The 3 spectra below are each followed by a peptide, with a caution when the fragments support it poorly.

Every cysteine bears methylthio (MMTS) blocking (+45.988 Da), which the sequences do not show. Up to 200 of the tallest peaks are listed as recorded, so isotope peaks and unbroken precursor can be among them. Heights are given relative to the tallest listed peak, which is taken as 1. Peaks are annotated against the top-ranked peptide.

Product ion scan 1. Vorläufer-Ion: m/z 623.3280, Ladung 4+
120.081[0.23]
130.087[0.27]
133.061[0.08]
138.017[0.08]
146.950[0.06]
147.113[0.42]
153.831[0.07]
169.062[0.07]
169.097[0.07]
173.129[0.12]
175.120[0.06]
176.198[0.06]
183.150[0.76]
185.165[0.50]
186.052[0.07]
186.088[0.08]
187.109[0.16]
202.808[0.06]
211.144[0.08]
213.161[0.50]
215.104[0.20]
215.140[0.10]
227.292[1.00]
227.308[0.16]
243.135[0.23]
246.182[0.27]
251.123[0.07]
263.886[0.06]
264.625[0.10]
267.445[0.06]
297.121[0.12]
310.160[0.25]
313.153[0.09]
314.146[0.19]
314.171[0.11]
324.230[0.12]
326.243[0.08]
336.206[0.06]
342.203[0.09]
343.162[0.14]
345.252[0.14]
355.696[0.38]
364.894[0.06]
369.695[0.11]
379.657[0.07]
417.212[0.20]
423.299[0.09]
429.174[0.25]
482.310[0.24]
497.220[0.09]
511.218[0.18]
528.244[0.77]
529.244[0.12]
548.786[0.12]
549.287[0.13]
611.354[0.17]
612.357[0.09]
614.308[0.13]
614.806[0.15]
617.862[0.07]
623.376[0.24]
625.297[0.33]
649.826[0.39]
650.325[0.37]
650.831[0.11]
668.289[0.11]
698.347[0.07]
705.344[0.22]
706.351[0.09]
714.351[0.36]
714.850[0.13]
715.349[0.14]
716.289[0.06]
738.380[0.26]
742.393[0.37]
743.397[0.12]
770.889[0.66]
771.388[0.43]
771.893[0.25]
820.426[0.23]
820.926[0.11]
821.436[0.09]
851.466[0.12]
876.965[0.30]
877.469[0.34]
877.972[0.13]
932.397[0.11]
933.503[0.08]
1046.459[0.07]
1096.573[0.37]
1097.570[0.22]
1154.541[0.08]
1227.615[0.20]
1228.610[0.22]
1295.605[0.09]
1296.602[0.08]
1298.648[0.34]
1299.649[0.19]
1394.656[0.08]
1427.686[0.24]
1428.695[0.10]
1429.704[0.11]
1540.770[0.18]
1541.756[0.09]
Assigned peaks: y1 (147.113) | y2 (246.182) | y3 (345.252) | y3²⁺ (173.129) | y4 (482.310) | y5 (611.354) | y6 (742.393) | y7 (1096.573) | y7²⁺ (548.786) | y8 (1227.615) | y8²⁺ (614.308) | y9 (1298.648) | y9²⁺ (649.826) | y10 (1427.686) | y10²⁺ (714.351) | y11 (1540.770) | y11²⁺ (770.889) | y12²⁺ (820.426) | y13²⁺ (876.965) | y14²⁺ (933.503) | b2 (215.104) | b3 (343.162) | b5 (528.244) | b6 (625.297) | b7 (738.380) | b8 (851.466) | y1-NH3 (130.087) | y10-H2O²⁺ (705.344) | b5-NH3 (511.218) | a2 (187.109) | internal-PI-CO (183.150) | internal-LV-CO (185.165) | internal-QG (186.088) | internal-PI (211.144) | internal-LV (213.161) | internal-LE-CO (215.140) | internal-LE (243.135) | internal-QGQ (314.146) | internal-LEA (314.171) | internal-PIL (324.230) | internal-ILV (326.243) | internal-HVV (336.206) | internal-VLE (342.203) | internal-PILV (423.299) | internal-DQGQ (429.174) | internal-MEHV (497.220) | b5 M+1 (529.244) | y7²⁺ M+1 (549.287) | y5 M+1 (612.357) | y8²⁺ M+1 (614.806) | y9²⁺ M+1 (650.325) | y9²⁺ M+2 (650.831) | y10²⁺ M+1 (714.850) | y10²⁺ M+2 (715.349) | y6 M+1 (743.397) | y11²⁺ M+1 (771.388) | y11²⁺ M+2 (771.893) | y12²⁺ M+1 (820.926) | y13²⁺ M+1 (877.469) | y13²⁺ M+2 (877.972) | y7 M+1 (1097.570) | y8 M+1 (1228.610) | y9 M+1 (1299.649) | y10 M+1 (1428.695) | y10 M+2 (1429.704)
Best match: VDQGQPILVLEAMK[+226.0776]MEHVVK, 90%
Precursor error: -0.6 ppm | Order not fixed by the main ion series: V1-D2, G4-Q5

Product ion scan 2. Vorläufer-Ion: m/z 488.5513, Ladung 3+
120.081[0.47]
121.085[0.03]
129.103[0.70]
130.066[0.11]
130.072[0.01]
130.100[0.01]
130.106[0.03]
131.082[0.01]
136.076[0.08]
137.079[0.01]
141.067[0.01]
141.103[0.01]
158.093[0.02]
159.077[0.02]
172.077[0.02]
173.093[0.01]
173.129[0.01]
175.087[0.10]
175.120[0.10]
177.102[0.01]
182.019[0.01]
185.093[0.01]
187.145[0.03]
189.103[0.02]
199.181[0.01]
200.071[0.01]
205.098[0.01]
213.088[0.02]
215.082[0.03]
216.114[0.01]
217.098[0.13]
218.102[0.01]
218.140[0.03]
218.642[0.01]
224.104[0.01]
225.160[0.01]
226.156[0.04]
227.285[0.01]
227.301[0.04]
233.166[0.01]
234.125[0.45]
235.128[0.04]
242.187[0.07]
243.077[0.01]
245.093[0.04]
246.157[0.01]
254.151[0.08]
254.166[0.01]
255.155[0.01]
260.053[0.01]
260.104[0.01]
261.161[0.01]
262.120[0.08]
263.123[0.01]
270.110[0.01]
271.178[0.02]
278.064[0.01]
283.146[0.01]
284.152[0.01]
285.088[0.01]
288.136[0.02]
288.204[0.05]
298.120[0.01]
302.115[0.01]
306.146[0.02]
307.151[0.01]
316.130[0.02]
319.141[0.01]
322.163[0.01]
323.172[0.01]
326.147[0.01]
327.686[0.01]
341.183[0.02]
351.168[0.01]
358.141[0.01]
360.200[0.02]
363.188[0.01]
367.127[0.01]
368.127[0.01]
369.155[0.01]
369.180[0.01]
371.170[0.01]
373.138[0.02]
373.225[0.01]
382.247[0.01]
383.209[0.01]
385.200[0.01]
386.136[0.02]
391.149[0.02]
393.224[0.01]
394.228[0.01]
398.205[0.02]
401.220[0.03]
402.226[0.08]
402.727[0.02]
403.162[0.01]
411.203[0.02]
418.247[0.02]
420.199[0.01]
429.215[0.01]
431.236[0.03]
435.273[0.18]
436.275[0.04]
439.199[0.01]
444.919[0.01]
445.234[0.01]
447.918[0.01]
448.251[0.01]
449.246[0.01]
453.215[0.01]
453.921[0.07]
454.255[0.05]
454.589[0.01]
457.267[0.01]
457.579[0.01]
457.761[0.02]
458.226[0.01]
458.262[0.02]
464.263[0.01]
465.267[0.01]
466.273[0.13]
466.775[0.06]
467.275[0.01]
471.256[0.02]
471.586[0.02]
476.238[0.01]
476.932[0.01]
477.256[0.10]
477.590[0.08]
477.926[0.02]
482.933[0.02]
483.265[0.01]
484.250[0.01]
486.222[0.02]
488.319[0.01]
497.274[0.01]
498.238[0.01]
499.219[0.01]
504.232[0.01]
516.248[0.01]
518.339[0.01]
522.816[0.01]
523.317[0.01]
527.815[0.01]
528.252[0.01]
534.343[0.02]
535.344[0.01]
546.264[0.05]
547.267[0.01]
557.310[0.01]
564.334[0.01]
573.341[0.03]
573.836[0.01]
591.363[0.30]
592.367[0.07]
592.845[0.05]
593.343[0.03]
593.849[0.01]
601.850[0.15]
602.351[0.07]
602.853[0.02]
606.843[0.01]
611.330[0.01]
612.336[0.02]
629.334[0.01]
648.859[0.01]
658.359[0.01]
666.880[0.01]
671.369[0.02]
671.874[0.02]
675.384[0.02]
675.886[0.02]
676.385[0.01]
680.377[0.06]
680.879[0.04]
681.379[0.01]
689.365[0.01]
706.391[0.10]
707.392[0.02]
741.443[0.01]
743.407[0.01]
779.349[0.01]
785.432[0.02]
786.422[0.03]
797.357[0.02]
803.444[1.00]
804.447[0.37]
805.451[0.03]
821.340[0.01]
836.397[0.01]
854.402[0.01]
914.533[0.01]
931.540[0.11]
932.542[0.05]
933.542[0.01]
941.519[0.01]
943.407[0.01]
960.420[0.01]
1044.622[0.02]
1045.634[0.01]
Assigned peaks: y1 (175.120) | y2 (246.157) | y3 (360.200) | y4 (431.236) | y5 (546.264) | y6²⁺ (322.163) | y8 (797.357) | y9 (960.420) | b2 (278.064) | b3 (391.149) | b4 (504.232) | b7 (821.340) | y1-NH3 (158.093) | y5-H2O (528.252) | y8-H2O (779.349) | b2-H2O (260.053) | b3-H2O (373.138) | b4-H2O (486.222) | a4 (476.238) | Imm-Y (136.076) | Imm-Y M+1 (137.079) | y5 M+1 (547.267)
Best match: QCLIYD[-18.0106]GPDANAR, 35%

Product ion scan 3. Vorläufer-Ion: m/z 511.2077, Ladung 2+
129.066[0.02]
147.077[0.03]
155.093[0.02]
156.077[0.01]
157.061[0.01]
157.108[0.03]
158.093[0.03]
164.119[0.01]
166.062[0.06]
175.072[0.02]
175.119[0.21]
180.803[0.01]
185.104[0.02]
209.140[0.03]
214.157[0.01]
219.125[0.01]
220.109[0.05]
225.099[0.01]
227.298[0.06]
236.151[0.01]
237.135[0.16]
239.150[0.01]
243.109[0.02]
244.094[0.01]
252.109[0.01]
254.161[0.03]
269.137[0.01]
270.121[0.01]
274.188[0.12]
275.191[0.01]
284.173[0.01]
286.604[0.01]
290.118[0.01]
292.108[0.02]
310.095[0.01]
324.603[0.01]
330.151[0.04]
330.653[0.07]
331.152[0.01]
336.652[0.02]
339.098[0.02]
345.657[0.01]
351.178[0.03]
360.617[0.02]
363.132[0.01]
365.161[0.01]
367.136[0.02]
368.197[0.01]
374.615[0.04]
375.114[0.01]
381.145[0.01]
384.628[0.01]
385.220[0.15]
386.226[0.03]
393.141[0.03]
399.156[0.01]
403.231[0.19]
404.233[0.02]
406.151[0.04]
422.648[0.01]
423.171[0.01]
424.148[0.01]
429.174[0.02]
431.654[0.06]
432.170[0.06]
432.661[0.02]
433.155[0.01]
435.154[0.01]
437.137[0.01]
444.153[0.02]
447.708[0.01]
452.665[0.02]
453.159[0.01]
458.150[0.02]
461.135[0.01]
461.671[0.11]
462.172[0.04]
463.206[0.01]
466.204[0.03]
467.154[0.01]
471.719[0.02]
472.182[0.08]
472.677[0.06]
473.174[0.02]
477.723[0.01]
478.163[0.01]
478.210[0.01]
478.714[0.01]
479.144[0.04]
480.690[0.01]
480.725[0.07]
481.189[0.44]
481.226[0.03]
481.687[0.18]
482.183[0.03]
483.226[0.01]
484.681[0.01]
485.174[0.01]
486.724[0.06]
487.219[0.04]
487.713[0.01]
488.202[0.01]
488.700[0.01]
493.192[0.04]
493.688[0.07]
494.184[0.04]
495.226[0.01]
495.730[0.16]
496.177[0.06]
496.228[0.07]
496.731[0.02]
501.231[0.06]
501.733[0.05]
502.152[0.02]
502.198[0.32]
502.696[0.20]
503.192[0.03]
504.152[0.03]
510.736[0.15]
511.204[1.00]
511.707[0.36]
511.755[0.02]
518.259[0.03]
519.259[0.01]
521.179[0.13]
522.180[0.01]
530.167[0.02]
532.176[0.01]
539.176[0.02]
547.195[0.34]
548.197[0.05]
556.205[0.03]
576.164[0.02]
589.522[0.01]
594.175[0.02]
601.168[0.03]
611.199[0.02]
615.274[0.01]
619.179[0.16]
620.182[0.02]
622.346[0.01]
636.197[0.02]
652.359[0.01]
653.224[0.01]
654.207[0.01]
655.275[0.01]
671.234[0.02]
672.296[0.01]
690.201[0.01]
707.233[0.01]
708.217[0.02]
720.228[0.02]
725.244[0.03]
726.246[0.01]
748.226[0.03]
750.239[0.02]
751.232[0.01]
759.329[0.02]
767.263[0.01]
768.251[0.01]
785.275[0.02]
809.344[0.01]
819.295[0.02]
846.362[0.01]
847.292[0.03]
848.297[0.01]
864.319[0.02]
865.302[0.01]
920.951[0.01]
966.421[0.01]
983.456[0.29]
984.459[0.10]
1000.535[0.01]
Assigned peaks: y1 (175.119) | y2 (274.188) | y3 (403.231) | y4 (556.205) | y5 (671.234) | y6 (785.275) | y6²⁺ (393.141) | y7²⁺ (461.671) | b2 (237.135) | b3 (351.178) | b4 (466.204) | b5 (619.179) | b5²⁺ (310.095) | b6 (748.226) | b6²⁺ (374.615) | b7 (847.292) | b7²⁺ (424.148) | y1-H2O (157.108) | y1-NH3 (158.093) | y3-H2O (385.220) | y4-NH3 (539.176) | y5-H2O (653.224) | y5-NH3 (654.207) | y6-H2O (767.263) | y6-NH3 (768.251) | y6-NH3²⁺ (384.628) | y7-H2O²⁺ (452.665) | y7-NH3²⁺ (453.159) | b2-H2O (219.125) | b5-H2O (601.168) | a2 (209.140) | a6 (720.228) | a7 (819.295) | precursor-H2O²⁺ (502.198) | precursor²⁺ (511.204) | internal-HND (367.136) | y2 M+1 (275.191) | b6²⁺ M+1 (375.114) | y3-H2O M+1 (386.226) | y3 M+1 (404.233) | y7²⁺ M+1 (462.172) | precursor-H2O²⁺ M+1 (502.696) | precursor²⁺ M+1 (511.707) | b5 M+1 (620.182) | b7 M+1 (848.297)
Best match: VHNDDEVR and a potassium ion in place of a proton (+37.956 Da), position not fixed by the fragments, 90%

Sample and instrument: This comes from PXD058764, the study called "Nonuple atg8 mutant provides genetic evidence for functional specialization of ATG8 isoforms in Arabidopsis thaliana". Sample from Arabidopsis thaliana. Conditions of this sample: strain: Col-0; material: seedlings, 7-day-old; extract: streptavidin pull-down of biotinylated proteins, on-bead trypsin digest. Proteolytic enzyme: trypsin. Peptides were fragmented with HCD and the spectra were recorded on Orbitrap Exploris 480.